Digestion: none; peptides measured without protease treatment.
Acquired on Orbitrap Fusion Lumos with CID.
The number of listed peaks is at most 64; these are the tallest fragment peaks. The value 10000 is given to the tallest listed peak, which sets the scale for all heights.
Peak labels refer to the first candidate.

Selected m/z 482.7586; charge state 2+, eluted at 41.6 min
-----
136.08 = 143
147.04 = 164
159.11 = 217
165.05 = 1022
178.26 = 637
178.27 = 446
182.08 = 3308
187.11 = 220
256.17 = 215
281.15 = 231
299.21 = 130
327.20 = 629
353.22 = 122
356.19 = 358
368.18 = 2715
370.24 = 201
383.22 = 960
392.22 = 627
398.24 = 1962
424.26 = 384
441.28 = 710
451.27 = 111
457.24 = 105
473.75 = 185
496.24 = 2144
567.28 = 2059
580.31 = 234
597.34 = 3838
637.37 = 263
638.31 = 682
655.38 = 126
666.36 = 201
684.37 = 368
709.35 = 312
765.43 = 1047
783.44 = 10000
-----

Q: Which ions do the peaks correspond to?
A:
ion	m/z
y1 +Y	182.08
y2 +V	281.15
y3 +S	368.18
y4 +Q	496.24
b4	356.19
b6 +LQ	597.34
b7 +S	684.37
b8 +V	783.44
b5-H2O	451.27
b6-NH3	580.31
b7-H2O	666.36
b8-H2O	765.43
prec-H2O 2+	473.75
internal SV-CO	159.11
internal SV	187.11
internal VNAL	398.24
imm Y	136.08

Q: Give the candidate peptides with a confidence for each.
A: AVNALQSVY
Chance of being right: 0.99
Other candidates: -

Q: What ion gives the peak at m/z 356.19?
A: The m/z 356.19 peak is b4, meaning the first 4 residues (AVNA), charge 1+.

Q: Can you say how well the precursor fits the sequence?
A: The theoretical value, m/z 482.7585, yields a relative error of +0.1 ppm.

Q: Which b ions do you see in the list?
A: b4, b6, b7 and b8.